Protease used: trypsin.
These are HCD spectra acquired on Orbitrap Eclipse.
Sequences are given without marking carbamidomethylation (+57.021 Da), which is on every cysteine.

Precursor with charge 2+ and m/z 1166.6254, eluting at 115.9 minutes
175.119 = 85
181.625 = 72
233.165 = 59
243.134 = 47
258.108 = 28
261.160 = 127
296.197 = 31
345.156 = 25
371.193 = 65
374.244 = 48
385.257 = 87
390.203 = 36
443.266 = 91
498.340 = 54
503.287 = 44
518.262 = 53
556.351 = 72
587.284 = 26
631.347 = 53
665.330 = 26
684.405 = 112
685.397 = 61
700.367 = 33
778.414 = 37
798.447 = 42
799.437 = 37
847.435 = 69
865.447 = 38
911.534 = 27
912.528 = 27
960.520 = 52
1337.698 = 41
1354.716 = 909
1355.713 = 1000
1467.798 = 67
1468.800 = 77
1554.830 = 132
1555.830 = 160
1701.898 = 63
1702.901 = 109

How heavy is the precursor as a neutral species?
2331.236 Da, i.e. (m/z − 1.00728) × 2.

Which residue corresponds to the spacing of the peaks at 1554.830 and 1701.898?
The gap amounts to 147.068; the matching residue is phenylalanine (F) at residue mass 147.068.

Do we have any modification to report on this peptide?
The answer is no.

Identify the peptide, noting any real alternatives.
LFLEQFSIPSCVLNGELPLR 99%

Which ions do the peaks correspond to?
y12 isotope: 1355.713
y12: 1354.716
y14 isotope: 1555.830
y14: 1554.830
b2: 261.160
y6: 684.405
y15 isotope: 1702.901
y3: 385.257
y1: 175.119
y13 isotope: 1468.800
b7-H2O: 847.435
y13: 1467.798
internal LEQ: 371.193
y15: 1701.898
a2: 233.165
y4: 498.340
internal FLEQ: 518.262
b5: 631.347
b8-H2O: 960.520
b3: 374.244
internal LE: 243.134
b4: 503.287
y7: 798.447
y12-NH3: 1337.698
b7: 865.447
b6: 778.414
internal FLE: 390.203
internal EQ: 258.108
y8: 911.534

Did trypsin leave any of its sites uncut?
Missed cleavages: none.

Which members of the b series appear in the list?
b2, b3, b4, b5, b6 and b7.